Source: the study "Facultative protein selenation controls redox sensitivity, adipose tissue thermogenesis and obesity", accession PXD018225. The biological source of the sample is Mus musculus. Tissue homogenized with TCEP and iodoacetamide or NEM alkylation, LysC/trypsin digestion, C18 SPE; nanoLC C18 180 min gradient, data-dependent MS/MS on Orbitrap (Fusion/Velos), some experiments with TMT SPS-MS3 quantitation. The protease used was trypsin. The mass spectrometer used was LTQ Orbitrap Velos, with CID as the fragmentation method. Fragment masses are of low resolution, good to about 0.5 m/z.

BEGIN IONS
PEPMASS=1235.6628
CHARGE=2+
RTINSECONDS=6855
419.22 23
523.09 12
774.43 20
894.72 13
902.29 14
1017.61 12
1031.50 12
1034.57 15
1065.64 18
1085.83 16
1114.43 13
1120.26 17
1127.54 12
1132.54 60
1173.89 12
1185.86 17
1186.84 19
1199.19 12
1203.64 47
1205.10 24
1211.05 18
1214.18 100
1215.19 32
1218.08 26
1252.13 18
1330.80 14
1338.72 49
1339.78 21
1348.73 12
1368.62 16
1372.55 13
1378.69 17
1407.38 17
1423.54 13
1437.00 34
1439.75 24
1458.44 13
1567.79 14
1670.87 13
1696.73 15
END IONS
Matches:
  [TMT6plex]-LSQTDEGATPPIEAALLDFPR [fairly confident, 90%]
Formula: C107[13C]4H177N26[15N]O36 | Monoisotopic mass: 2469.2954 Da | Intensity explained: 30% | Cleavages seen: 4 of 20 | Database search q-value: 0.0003 | Stretches of unproven order: L1-D5, G7-T9, P10-D18, F19-R21
Matched peaks:
419.22 → y3
774.43 → b5
1031.50 → b8 or y9
1114.43 → b9-H2O
1127.54 → y10-NH3
1132.54 → b9
1338.72 → y12
1339.78 → y12 13C
1439.75 → y13 or b12
1567.79 → y15
1696.73 → y16